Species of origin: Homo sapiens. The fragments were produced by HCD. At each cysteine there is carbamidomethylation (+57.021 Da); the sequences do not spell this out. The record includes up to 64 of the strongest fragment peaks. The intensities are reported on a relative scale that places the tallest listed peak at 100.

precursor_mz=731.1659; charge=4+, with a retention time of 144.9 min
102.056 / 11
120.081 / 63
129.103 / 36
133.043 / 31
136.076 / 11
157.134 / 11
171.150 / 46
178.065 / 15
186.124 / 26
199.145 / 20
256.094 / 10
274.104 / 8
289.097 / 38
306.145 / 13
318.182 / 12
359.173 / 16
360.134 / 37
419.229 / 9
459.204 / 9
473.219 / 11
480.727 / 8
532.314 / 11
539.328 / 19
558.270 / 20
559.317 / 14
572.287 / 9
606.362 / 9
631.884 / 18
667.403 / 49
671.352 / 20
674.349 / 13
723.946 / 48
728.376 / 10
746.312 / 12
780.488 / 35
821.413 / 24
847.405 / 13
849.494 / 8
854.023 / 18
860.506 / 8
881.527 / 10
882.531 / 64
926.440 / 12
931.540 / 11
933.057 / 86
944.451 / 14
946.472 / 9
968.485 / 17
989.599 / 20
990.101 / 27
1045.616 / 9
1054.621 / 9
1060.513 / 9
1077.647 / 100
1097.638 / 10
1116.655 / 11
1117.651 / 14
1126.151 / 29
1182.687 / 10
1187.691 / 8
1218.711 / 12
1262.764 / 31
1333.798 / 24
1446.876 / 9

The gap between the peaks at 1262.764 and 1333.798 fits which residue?
The gap is 71.034, which matches alanine (A), residue mass 71.037.

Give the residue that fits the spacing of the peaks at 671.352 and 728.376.
Here the gap is 57.024, a match for glycine (G) with its residue mass of 57.021.

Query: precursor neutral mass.
Evaluating 4 × (m/z − 1.00728) gives 2920.634 Da.

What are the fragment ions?
606.362 (y5), 881.527 (y7 +FK), 1077.647 (y9 +PV), 539.328 (y9(2+)), 1262.764 (y11 +GK), 631.884 (y11(2+)), 1333.798 (y12 +A), 667.403 (y12(2+)), 1446.876 (y13 +L), 723.946 (y13(2+)), 780.488 (y14(2+) +L), 854.023 (y15(2+) +F), 882.531 (y16(2+) +G), 933.057 (y17(2+) +T), 989.599 (y18(2+) +I), 1097.638 (y20(2+) +SE), 1126.151 (y21(2+) +G), 1182.687 (y22(2+) +L), 199.145 (b2 +VV), 359.173 (b3 +C), 558.270 (b5 +QA), 671.352 (b6 +L), 728.376 (b7 +G), 944.451 (b9 +SE), 129.103 (y1-18), 1045.616 (y19-17(2+)), 926.440 (b9-18), 171.150 (a2), 186.124 (int. GK), 256.094 (int. GSE-18), 274.104 (int. GSE), 289.097 (int. CQ), 306.145 (int. TGF), 318.182 (int. GFL), 360.134 (int. CQA), 419.229 (int. ITGF), 459.204 (int. VCQA), 473.219 (int. CQAL), 102.056 (immonium E), 120.081 (immonium F), 133.043 (immonium C(cam)), 990.101 (y18(2+) M+1)

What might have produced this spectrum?
VVCQALGSEITGFLLAGKPVFKFQLAK
Posterior probability: 0.99

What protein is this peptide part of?
Secretoglobin family 1D member 1 (SCGB1D1, O95968), residues 22 to 48.

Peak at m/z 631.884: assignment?
The peak at m/z 631.884 comes from y11(2+), that is, the last 11 residues (GKPVFKFQLAK), charge 2+.

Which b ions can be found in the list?
b2, b3, b5, b6, b7 and b9.

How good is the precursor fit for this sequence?
Taking 731.1635 as the calculated m/z, the error equals +3.3 ppm.